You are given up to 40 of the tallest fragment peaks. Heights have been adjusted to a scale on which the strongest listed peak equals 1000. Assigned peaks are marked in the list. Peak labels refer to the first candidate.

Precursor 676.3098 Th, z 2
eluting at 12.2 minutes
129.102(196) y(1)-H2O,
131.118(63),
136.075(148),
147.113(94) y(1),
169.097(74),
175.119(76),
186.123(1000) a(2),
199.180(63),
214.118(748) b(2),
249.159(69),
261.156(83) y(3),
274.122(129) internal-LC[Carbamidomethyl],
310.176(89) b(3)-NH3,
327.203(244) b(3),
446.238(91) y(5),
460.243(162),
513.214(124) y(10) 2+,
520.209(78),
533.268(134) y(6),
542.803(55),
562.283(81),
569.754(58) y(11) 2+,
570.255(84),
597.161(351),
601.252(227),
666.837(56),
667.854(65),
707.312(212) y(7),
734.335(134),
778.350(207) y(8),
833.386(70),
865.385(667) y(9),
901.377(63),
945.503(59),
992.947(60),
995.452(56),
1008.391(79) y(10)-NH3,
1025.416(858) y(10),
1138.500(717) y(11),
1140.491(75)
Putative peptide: NVLC[Carbamidomethyl]SAC[Propionamide]SGQGGK
Match confidence: 0.90
PTMs: carbamidomethylation on C4 and propionamide on C7
Chemical formula: C52H90N18O20S2
Calculated monoisotopic mass: 1350.6020 Da
Explained intensity: 73%
Bonds covered: 9 of 12
Protein match: DnaJ homolog subfamily A member 2 (DNAJA2, O60884)
Position in protein: 140-152
Species: Homo sapiens
Neutral mass: 1350.605 Da

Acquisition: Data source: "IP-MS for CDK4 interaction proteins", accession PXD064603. The specimen is from Homo sapiens. Experimental condition: strain: HEK-293T; material: cells; genotype: Flag-CDK4 overexpression; treatment: anti-Flag immunoprecipitation; time: 48 h after transfection; extract: Flag M2-agarose pull-down, SDS-PAGE. The digesting enzyme was trypsin. The spectra come from Orbitrap Fusion Lumos, and fragmentation was by HCD.